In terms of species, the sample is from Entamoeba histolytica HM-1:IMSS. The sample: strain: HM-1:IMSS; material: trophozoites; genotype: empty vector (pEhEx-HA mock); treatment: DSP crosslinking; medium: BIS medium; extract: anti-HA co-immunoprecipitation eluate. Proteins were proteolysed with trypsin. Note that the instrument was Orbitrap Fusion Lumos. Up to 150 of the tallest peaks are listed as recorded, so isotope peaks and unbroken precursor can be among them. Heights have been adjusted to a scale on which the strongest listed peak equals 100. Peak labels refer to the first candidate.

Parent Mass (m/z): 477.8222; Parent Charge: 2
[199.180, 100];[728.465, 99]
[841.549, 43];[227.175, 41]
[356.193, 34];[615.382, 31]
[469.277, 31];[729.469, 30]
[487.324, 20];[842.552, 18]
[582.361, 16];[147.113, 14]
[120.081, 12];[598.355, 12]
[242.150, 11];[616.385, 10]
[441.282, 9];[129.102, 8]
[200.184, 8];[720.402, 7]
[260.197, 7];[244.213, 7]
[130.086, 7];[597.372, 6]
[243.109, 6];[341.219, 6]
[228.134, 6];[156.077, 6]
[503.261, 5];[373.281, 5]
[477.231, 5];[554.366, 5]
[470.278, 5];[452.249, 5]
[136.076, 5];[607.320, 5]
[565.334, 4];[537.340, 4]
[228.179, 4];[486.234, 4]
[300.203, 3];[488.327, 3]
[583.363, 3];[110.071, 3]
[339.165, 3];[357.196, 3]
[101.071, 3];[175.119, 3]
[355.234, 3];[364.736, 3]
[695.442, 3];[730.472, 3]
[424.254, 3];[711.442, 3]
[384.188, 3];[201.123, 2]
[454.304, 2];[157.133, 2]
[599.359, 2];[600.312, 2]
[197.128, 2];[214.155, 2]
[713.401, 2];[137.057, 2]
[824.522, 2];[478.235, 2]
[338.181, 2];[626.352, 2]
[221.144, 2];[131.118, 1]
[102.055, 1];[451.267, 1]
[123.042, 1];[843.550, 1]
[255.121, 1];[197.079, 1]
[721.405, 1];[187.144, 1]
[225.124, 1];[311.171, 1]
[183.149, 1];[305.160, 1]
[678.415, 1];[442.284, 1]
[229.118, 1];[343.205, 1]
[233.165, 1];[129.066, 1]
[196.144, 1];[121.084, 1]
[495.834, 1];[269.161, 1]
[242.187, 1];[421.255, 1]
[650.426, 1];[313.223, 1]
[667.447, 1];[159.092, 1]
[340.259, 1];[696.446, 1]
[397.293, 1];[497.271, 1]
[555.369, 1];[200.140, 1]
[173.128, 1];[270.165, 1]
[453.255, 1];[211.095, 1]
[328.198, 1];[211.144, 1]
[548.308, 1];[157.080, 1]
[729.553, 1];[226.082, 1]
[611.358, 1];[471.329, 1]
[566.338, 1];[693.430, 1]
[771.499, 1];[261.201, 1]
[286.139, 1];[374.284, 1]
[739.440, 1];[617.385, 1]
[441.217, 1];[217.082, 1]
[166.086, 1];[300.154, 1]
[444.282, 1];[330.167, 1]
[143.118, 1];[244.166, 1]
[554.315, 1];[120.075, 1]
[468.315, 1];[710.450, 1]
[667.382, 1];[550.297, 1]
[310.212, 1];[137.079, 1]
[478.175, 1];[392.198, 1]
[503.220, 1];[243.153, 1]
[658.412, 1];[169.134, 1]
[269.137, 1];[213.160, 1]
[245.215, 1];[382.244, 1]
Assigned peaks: immonium Q (101.071); y_1-H2O (129.102); y_1-NH3 (130.086); y_1 (147.113); a_2 (199.180); NL-CO internal (200.140); a_2 iso1 (200.184); IQ-CO internal (214.155); b_2 (227.175); NL internal (228.134); b_2 iso1 (228.179); IQ internal (242.150); y_2-H2O (242.187); QN internal (243.109); IQ internal iso1 (243.153); y_4 2+ (244.166); y_2 (260.197); y_2 iso1 (261.201); b_3 (340.259); NLI internal (341.219); LIQ internal (355.234); IQN internal (356.193); IQN internal iso1 (357.196); y_6 2+ (364.736); y_3 (373.281); y_3 iso1 (374.284); b_4 (468.315); LIQN internal (469.277); LIQN internal iso1 (470.278); y_4 (487.324); y_4 iso1 (488.327); a_5 (554.366); a_5 iso1 (555.369); b_5-NH3 (565.334); b_5-NH3 iso1 (566.338); b_5 (582.361); b_5 iso1 (583.363); y_5-NH3 (598.355); y_5-NH3 iso1 (599.359); y_5 (615.382); y_5 iso1 (616.385); y_5 iso2 (617.385); a_6 (667.447); b_6-NH3 (678.415); b_6 (695.442); b_6 iso1 (696.446); y_6-NH3 (711.442); y_6 (728.465); y_6 iso1 (729.469); y_6 iso2 (730.472); y_7-NH3 (824.522); y_7 (841.549); y_7 iso1 (842.552); y_7 iso2 (843.550)
Hits:
1. ILIQNLIK [confident]
Modifications: none | Error: +2.6 ppm | Explained intensity: 77% | Backbone bonds with an ion: 7 of 7 | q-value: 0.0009 | Residues whose order the peaks leave open: none
Probably co-isolated: KPYNPILGEVFR, 3+, precursor 478.27. Ions: y_1 (175.119); y_3 (421.255); b_4 (503.261); y_4 (550.297); b_5 (600.312); y_5 (607.320); b_6 (713.401); y_6 (720.402)